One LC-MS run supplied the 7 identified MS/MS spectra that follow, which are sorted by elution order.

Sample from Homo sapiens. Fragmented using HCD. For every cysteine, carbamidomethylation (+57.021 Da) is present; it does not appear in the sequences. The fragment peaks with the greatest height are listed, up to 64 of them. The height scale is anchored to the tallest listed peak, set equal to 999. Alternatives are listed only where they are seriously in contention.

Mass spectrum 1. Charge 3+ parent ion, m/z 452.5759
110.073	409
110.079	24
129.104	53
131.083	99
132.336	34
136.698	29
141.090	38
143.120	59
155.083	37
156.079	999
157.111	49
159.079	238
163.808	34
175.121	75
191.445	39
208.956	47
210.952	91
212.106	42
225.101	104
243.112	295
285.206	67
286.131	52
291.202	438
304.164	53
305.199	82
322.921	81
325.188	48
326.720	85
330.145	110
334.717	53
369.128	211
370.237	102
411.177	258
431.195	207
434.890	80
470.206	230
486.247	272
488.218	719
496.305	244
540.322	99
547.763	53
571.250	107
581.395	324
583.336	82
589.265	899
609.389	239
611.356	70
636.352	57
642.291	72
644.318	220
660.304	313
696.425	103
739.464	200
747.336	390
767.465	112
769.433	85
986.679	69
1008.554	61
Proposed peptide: RKPGGLSATGTSSH
ID confidence: 0.99
Chemical formula: C55H94N20O20
Observed mass: 1354.706 Da
Peak labels: y1 +H = 156.079, y2 +S = 243.112, y3 +S = 330.145, y4 +T = 431.195, y5 +G = 488.218, y6 +T = 589.265, y7 +A = 660.304, y8 +S = 747.336, b2 +RK = 285.206, b5 +PGG = 496.305, b6 +L = 609.389, b6²⁺ = 305.199, b7 +S = 696.425, b8 +A = 767.465, y2-H2O = 225.101, y5-H2O = 470.206, y6-H2O = 571.250, y6-H2O²⁺ = 286.131, y7-H2O = 642.291, a6 = 581.395, a8 = 739.464, int(SA-CO) = 131.083, int(PG) = 155.083, int(SA) = 159.079, int(PGG) = 212.106, H immonium = 110.073

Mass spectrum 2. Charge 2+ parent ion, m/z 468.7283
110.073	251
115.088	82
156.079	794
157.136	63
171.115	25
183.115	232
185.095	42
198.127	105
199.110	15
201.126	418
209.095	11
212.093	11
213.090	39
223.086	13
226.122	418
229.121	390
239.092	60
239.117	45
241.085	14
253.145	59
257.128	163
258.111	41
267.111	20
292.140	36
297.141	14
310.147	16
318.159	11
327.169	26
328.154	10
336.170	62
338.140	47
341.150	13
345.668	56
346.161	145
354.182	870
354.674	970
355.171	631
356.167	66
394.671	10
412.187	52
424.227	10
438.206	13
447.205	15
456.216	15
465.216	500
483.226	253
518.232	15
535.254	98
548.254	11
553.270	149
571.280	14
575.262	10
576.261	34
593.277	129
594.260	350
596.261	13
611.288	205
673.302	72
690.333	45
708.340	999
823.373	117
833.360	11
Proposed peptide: IDPQEPTH
ID confidence: 0.99
Chemical formula: C40H61N11O15
Observed mass: 935.442 Da
Peak labels: y1 +H = 156.079, y2 +T = 257.128, y3 +P = 354.182, y4 +E = 483.226, y5 +Q = 611.288, y6 +P = 708.340, y6²⁺ = 354.674, y7 +D = 823.373, y7²⁺ = 412.187, b2 +ID = 229.121, y2-H2O = 239.117, y3-H2O = 336.170, y4-H2O = 465.216, y5-H2O = 593.277, y5-NH3 = 594.260, y5-H2O²⁺ = 297.141, y6-H2O = 690.333, y6-H2O²⁺ = 345.668, y6-NH3²⁺ = 346.161, a2 = 201.126, int(PT-CO) = 171.115, int(DP-CO) = 185.095, int(PQ-CO) = 198.127, int(PT) = 199.110, int(DP) = 213.090, int(PQ) = 226.122, int(QE) = 258.111, int(EPT) = 328.154, int(DPQ) = 341.150, int(QEPT) = 456.216, int(PQEPT) = 553.270, H immonium = 110.073

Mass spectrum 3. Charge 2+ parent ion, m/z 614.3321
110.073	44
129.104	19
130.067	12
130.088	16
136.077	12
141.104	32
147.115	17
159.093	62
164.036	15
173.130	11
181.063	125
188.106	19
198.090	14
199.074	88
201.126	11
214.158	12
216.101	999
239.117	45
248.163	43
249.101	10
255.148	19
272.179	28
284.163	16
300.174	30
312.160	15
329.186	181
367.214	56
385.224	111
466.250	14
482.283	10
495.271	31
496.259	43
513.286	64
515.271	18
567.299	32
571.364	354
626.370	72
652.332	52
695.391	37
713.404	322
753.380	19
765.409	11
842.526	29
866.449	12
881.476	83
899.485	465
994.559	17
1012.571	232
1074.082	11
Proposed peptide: SQIWSIQHTK
ID confidence: 0.99
Chemical formula: C55H86N16O16
Observed mass: 1226.650 Da
Peak labels: y1 +K = 147.115, y2 +T = 248.163, y3 +H = 385.224, y4 +Q = 513.286, y5 +I = 626.370, y6 +S = 713.404, y7 +W = 899.485, y8 +I = 1012.571, b2 +SQ = 216.101, b3 +I = 329.186, b4 +W = 515.271, y1-H2O = 129.104, y1-NH3 = 130.088, y3-H2O = 367.214, y4-H2O = 495.271, y4-NH3 = 496.259, y6-H2O = 695.391, y7-H2O = 881.476, y8-H2O = 994.559, b2-H2O = 198.090, b2-NH3 = 199.074, b3-NH3 = 312.160, a2 = 188.106, int(SI-CO) = 173.130, int(SI) = 201.126, int(HT) = 239.117, int(IW-CO) = 272.179, int(IW) = 300.174, int(SIQH) = 466.250, H immonium = 110.073, W immonium = 159.093

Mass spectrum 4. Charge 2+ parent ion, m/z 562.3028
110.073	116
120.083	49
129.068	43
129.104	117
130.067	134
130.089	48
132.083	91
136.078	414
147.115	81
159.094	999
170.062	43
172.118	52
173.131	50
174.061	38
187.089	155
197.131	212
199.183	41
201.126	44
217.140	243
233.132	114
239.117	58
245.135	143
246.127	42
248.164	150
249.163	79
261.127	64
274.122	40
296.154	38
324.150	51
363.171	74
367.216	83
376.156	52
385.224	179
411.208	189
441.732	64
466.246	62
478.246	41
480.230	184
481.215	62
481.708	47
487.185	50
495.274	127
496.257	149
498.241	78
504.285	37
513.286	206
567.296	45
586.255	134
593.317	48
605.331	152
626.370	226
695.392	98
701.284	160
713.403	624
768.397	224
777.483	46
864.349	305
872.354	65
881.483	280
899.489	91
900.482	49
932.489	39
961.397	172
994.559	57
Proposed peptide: (pyro)-QIWSIQHTK
ID confidence: 0.99
Chemical formula: C52H78N14O14
Observed mass: 1122.591 Da
Peak labels: y1 +K = 147.115, y2 +T = 248.164, y3 +H = 385.224, y4 +Q = 513.286, y5 +I = 626.370, y6 +S = 713.403, y7 +W = 899.489, b3 +(pyro)-QIW = 411.208, b4 +S = 498.241, y1-H2O = 129.104, y1-NH3 = 130.089, y3-H2O = 367.216, y4-H2O = 495.274, y4-NH3 = 496.257, y6-H2O = 695.392, y7-H2O = 881.483, y7-NH3²⁺ = 441.732, y8-H2O = 994.559, b4-H2O = 480.230, b4-NH3 = 481.215, b5-H2O = 593.317, a2 = 197.131, int(SI-CO) = 173.131, int(SI) = 201.126, int(HT) = 239.117, int(WS-CO) = 246.127, int(WS) = 274.122, int(SIQH) = 466.246, H immonium = 110.073, W immonium = 159.094

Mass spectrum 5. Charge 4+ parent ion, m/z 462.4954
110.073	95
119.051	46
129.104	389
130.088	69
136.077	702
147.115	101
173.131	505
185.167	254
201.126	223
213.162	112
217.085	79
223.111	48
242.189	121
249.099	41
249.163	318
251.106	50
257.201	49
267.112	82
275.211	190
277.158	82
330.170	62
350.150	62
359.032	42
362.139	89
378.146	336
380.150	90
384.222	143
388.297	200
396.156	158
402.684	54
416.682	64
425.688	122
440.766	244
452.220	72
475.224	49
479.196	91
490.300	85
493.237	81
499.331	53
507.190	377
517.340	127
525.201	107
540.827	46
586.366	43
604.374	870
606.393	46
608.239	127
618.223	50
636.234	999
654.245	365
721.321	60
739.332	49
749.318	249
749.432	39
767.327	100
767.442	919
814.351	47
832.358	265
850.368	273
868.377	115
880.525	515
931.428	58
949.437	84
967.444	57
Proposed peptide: Q(deam)EHEELTVLYSELKK
ID confidence: 0.98
Chemical formula: C82H131N19O29
Observed mass: 1845.952 Da
Peak labels: y1 +K = 147.115, y2 +K = 275.211, y3 +L = 388.297, y4 +E = 517.340, y5 +S = 604.374, y6 +Y = 767.442, y6²⁺ = 384.222, y7 +L = 880.525, y7²⁺ = 440.766, y8²⁺ +V = 490.300, y9²⁺ +T = 540.827, b3 +Q(deam)EH = 396.156, b4 +E = 525.201, b5 +E = 654.245, b6 +L = 767.327, b7 +T = 868.377, b8 +V = 967.444, y1-H2O = 129.104, y1-NH3 = 130.088, y2-H2O = 257.201, y4-H2O = 499.331, y5-H2O = 586.366, y6-H2O = 749.432, b3-H2O = 378.146, b4-H2O = 507.190, b5-H2O = 636.234, b6-H2O = 749.318, b7-H2O = 850.368, b7-H2O²⁺ = 425.688, b8-H2O = 949.437, b8-H2O²⁺ = 475.224, a6 = 739.332, int(TV-CO) = 173.131, int(VL-CO) = 185.167, int(TV) = 201.126, int(VL) = 213.162, int(SE) = 217.085, int(YS-CO) = 223.111, int(LK) = 242.189, int(EH-H2O) = 249.099, int(LY-CO) = 249.163, int(YS) = 251.106, int(EH) = 267.112, int(LY) = 277.158, int(SEL) = 330.170, int(YSE-H2O) = 362.139, int(YSE) = 380.150, int(LYSE) = 493.237, H immonium = 110.073, Y immonium = 136.077

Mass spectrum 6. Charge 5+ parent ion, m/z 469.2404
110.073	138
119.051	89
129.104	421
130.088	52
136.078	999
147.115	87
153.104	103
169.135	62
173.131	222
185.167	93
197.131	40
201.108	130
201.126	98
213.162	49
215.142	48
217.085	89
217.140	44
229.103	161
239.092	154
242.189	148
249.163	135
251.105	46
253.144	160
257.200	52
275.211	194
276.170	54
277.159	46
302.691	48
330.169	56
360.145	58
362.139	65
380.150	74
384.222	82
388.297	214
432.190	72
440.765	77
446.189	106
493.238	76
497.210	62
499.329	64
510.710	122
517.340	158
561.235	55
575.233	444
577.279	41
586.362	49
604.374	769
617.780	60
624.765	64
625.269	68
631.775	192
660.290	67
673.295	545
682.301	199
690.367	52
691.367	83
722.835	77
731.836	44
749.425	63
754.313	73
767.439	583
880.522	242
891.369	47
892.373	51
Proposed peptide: PMMHQEHEELTVLYSELKK
ID confidence: 0.99
Chemical formula: C103H164N26O32S2
Observed mass: 2341.166 Da
Peak labels: y1 +K = 147.115, y2 +K = 275.211, y3 +L = 388.297, y4 +E = 517.340, y5 +S = 604.374, y5²⁺ = 302.691, y6 +Y = 767.439, y6²⁺ = 384.222, y7 +L = 880.522, y7²⁺ = 440.765, b2 +PM = 229.103, b3 +M = 360.145, b4 +H = 497.210, b5 +Q = 625.269, b6 +E = 754.313, b7 +H = 891.369, b7²⁺ = 446.189, b8²⁺ +E = 510.710, b9²⁺ +E = 575.233, b10²⁺ +L = 631.775, b11²⁺ +T = 682.301, b12²⁺ +V = 731.836, y1-H2O = 129.104, y1-NH3 = 130.088, y2-H2O = 257.200, y4-H2O = 499.329, y5-H2O = 586.362, y6-H2O = 749.425, b11-H2O²⁺ = 673.295, b12-H2O²⁺ = 722.835, a2 = 201.108, int(TV-CO) = 173.131, int(VL-CO) = 185.167, int(LT-H2O) = 197.131, int(TV) = 201.126, int(VL) = 213.162, int(LT) = 215.142, int(SE) = 217.085, int(LK) = 242.189, int(LY-CO) = 249.163, int(YS) = 251.105, int(LY) = 277.159, int(SEL) = 330.169, int(YSE-H2O) = 362.139, int(YSE) = 380.150, int(LYSE) = 493.238, H immonium = 110.073, Y immonium = 136.078, b7 iso1 = 892.373

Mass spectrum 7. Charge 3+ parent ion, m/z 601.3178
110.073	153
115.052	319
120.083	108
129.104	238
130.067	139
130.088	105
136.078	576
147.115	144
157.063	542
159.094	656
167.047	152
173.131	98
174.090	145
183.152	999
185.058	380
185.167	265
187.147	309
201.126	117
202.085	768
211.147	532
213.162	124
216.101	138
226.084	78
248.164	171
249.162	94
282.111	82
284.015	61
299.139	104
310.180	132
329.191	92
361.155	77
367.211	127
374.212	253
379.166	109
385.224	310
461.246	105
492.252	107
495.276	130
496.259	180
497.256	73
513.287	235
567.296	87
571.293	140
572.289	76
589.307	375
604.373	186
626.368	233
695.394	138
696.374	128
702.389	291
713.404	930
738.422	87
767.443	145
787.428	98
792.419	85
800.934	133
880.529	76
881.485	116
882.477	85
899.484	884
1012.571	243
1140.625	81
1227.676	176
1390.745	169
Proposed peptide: SNPIYSQIWSIQHTK
ID confidence: 0.99
Chemical formula: C82H124N22O24
Observed mass: 1800.932 Da
Peak labels: y1 +K = 147.115, y2 +T = 248.164, y3 +H = 385.224, y4 +Q = 513.287, y5 +I = 626.368, y6 +S = 713.404, y7 +W = 899.484, y8 +I = 1012.571, y9 +Q = 1140.625, y13²⁺ = 800.934, b2 +SN = 202.085, b3 +P = 299.139, y1-H2O = 129.104, y1-NH3 = 130.088, y3-H2O = 367.211, y4-H2O = 495.276, y4-NH3 = 496.259, y6-H2O = 695.394, y6-NH3 = 696.374, y13-NH3²⁺ = 792.419, b2-NH3 = 185.058, b3-NH3 = 282.111, a2 = 174.090, int(SI-CO) = 173.131, int(PI-CO) = 183.152, int(SI) = 201.126, int(PI) = 211.147, int(SQ) = 216.101, int(YSQ-H2O) = 361.155, int(PIY) = 374.212, int(YSQ) = 379.166, int(PIYS) = 461.246, int(IYSQ) = 492.252, int(PIYSQ) = 589.307, int(PIYSQI) = 702.389, H immonium = 110.073, Y immonium = 136.078, W immonium = 159.094